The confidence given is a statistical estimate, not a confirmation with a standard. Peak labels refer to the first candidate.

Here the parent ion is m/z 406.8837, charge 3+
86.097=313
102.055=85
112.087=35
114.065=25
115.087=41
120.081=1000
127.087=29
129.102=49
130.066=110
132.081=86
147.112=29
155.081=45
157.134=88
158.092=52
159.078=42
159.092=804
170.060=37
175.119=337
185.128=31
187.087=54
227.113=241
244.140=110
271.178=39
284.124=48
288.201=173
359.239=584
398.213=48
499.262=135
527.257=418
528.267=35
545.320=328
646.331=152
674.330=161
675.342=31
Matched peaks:
120.081 → imm(F)
159.092 → imm(W)
359.239 → y3
527.257 → b5
175.119 → y1
545.320 → y4
86.097 → imm(L/I)
227.113 → b2-17
288.201 → y2
674.330 → b6
646.331 → a6
499.262 → a5
244.140 → b2
157.134 → AL-28 internal
102.055 → imm(E)
158.092 → y1-17
284.124 → PGE internal
398.213 → b4
155.081 → PG internal
271.178 → y2-17
112.087 → imm(R-17)
185.128 → AL internal
127.087 → PG-28 internal
Leading candidate: SRPGEFWALR (99%)
Mods: none
Formula: C56H83N17O14
Calculated mass: 1217.6305 Da
Precursor error: -1.0 ppm
Explained intensity: 91%
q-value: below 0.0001
Precursor neutral mass: 1217.629 Da
Order taken from the database: S1-R2, P3-G4

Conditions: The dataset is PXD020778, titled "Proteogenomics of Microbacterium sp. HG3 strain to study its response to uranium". The sample comes from Microbacterium sp. The sample: strain: HG3. Enzyme used for proteolysis: trypsin. Instrument used: Q Exactive HF.